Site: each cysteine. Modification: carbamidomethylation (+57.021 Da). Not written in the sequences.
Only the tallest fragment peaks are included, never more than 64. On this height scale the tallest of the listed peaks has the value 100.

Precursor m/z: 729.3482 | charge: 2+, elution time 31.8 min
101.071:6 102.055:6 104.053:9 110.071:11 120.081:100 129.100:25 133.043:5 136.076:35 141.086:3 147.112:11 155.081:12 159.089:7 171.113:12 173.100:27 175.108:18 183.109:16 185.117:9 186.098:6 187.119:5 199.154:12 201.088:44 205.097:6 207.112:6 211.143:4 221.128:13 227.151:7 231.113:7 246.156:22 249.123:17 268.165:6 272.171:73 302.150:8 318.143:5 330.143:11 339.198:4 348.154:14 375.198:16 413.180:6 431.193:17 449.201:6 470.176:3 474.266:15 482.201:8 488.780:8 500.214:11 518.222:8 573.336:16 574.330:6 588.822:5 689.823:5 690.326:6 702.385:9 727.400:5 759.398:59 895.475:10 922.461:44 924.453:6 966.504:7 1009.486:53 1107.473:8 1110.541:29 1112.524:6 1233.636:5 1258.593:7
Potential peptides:
* EAFTSYGEVVEAR | very strong, 99%
Mods: none; Formula: C64H96N16O23; Mass error: -1.1 ppm; Share of listed intensity explained: 55%
Fragment matches: y2 (246.156), y3 (375.198), y4 (474.266), y5 (573.336), y7 (759.398), y8 (922.461), y9 (1009.486), y10 (1110.541), b2 (201.088), b3 (348.154), b4 (449.201), b3-H2O (330.143), b4-H2O (431.193), b5-H2O (518.222), a1 (102.055), internal FT-CO (221.128), internal FT-H2O (231.113), internal FT (249.123), imm F (120.081), imm Y (136.076)

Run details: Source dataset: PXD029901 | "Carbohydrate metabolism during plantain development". Sample: Musa AAB Group. Fruit pulp proteomes of two plantain banana cultivars were followed from bunch emergence to maturity to study starch and sugar synthesis and breakdown. Five plants per cultivar were sampled repeatedly, one fruit per plant, at successive weeks after bunch emergence (6 to 12 weeks analysed by proteomics), combined with metabolite quantification and flux modelling. Proteins were proteolysed with trypsin. The mass spectrometer used for acquisition was Q Exactive.